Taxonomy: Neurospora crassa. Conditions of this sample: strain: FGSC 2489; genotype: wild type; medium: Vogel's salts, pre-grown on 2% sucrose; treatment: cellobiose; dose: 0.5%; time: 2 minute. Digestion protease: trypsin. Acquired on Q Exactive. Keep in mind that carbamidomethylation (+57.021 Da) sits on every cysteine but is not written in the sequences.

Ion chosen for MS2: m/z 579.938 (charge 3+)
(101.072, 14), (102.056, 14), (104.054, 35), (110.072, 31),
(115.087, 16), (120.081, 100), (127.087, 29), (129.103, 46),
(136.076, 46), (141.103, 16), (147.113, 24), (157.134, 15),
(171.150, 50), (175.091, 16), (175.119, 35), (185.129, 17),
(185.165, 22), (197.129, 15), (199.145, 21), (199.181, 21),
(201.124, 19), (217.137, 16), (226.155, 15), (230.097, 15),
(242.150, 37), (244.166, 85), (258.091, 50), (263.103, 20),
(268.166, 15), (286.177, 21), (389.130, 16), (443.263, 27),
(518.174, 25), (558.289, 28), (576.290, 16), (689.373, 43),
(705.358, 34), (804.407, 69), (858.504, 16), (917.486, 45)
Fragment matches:
y1 +K	147.113
y2 +P	244.166
y4 +AQ	443.263
y5 +D	558.289
y6 +F	705.358
b2 +VV	199.145
b3 +S	286.177
y1-18	129.103
y2-18	226.155
b3-18	268.166
a2	171.150
int MPC	389.130
int PCME	518.174
imm Q	101.072
imm E	102.056
imm M	104.054
imm F	120.081
Candidate: VVSMPCMEVFDAQPK, almost certain, 99%
Modified residues: only the fixed ones | Molecular formula: C75H120N18O23S3 | Calculated mass: 1736.7936 Da | Matched intensity: 48% | Protein's organism: Neurospora crassa